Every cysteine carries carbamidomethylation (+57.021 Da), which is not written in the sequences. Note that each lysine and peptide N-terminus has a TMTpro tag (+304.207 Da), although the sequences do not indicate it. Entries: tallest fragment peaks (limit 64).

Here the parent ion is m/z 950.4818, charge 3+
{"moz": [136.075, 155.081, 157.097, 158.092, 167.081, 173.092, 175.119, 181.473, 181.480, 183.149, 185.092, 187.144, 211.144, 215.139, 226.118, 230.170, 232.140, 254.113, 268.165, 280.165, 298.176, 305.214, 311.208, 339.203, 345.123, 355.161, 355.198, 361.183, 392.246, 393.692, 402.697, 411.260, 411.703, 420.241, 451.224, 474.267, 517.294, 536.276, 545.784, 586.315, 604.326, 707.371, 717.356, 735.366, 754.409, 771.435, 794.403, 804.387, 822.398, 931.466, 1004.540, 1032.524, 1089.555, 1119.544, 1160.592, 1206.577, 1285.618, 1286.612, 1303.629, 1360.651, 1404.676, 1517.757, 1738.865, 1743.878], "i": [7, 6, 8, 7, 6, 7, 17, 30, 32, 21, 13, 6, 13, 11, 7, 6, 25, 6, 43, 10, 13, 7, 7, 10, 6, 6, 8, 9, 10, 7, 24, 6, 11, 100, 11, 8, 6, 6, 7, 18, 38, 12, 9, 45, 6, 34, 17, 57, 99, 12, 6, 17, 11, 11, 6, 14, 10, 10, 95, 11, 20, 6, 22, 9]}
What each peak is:
* 175.12 = y1 +R
* 232.14 = y2 +G
* 361.18 = y3 +E
* 474.27 = y4 +I
* 771.44 = y7 +PSL
* 931.47 = y8 +C
* 1119.54 = y10 +ST
* 1206.58 = y11 +S
* 1303.63 = y12 +P
* 1404.68 = y13 +T
* 1517.76 = y14 +L
* 420.24 = b1 +D
* 517.29 = b2 +P
* 604.33 = b3 +S
* 735.37 = b4 +M
* 822.40 = b5 +S
* 1089.56 = b8 +PLG
* 1160.59 = b9 +A
* 158.09 = y1-NH3
* 754.41 = y7-NH3
* 1285.62 = y12-H2O
* 1286.61 = y12-NH3
* 586.32 = b3-H2O
* 717.36 = b4-H2O
* 804.39 = b5-H2O
* 392.25 = a1
* 707.37 = a4
* 794.40 = a5
* 155.08 = internal AT-H2O
* 157.10 = internal PS-CO
* 167.08 = internal PS-H2O
* 173.09 = internal AT
* 183.15 = internal PL-CO
* 185.09 = internal PS
* 187.14 = internal TL-CO
* 211.14 = internal PL
* 215.14 = internal TL
* 268.17 = internal PLG
* 280.17 = internal SPL-H2O
* 298.18 = internal SPL
* 339.20 = internal PLGA
* 345.12 = internal CPS
* 355.20 = internal SPLG
* 411.26 = internal PSLI
* 305.21 = intact tag
Proposed peptide: DPSMSPLGAATLTPSSTCPSLIEGR [high]
Mods: only the fixed ones
Calculated mass: 2848.4271 Da
Precursor mass error: -1.3 ppm
Backbone bonds with an ion: 18 of 24
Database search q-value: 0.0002
Protein: Kinesin-like protein KIF1A (Kif1a, P33173)
Position in protein: 1496-1520
Species: Mus musculus

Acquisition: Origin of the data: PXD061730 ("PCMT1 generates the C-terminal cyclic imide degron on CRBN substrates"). The study's record names Homo sapiens and Mus musculus. Conditions of this sample: run type: fraction series; material: hippocampus; tmt channels: wild type and Crbn knockout mice (4 each); fraction: 10. The proteins had been digested by trypsin. The peptide ions were fragmented by HCD; the mass spectrometer was Orbitrap Eclipse.